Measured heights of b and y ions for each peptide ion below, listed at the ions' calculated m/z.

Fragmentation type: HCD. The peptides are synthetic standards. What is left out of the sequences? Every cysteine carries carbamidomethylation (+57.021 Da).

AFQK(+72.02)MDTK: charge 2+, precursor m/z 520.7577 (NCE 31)
147.113 323 y1
219.113 497 b2
248.160 999 y2
339.668 14 b5++
347.171 111 b3
347.676 2 y5++
363.187 332 y3
411.705 68 y6++
485.239 250 y7++
494.228 513 y4
547.287 97 b4
678.328 17 b5
694.344 790 y5
822.403 840 y6
969.471 116 y7

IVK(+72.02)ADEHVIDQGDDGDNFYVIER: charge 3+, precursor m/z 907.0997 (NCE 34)
175.119 782 y1
213.160 428 b2
304.162 434 y2
340.192 55 y5++
413.276 375 b3
417.246 717 y3
433.224 120 b7++
482.759 49 b8++
516.314 614 y4
599.340 46 b5
679.377 999 y5
826.446 480 y6
865.441 528 b7
940.489 615 y7
964.510 432 b8
996.458 63 y17++
1055.516 172 y8
1077.594 210 b9
1112.537 784 y9
1154.012 115 y20++
1192.621 283 b10
1227.564 434 y10
1254.070 161 y21++
1320.679 70 b11
1342.591 227 y11
1399.612 595 y12
1527.671 173 y13
1642.698 219 y14
1755.782 244 y15
1854.850 65 y16

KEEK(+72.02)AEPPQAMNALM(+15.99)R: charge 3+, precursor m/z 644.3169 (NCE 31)
175.119 999 y1
218.123 16 y3++
258.145 61 b2
310.663 3 y5++
322.154 26 y2
329.674 21 b5++
376.183 42 y6++
387.187 80 b3
394.195 131 b6++
435.238 93 y3
442.722 100 b7++
475.731 2 y8++
491.248 20 b8++
506.276 81 y4
524.257 154 y9++
555.277 56 b9++
572.784 389 y10++
587.304 137 b4
590.796 70 b10++
620.318 260 y5
656.316 46 b11++
658.341 131 b5
713.338 15 b12++
748.856 3 b13++
751.359 139 y6
787.383 813 b6
805.398 3 b14++
822.396 156 y7
884.436 49 b7
950.455 24 y8
981.489 14 b8
1047.507 42 y9
1109.547 37 b9
1144.560 18 y10
1180.584 41 b10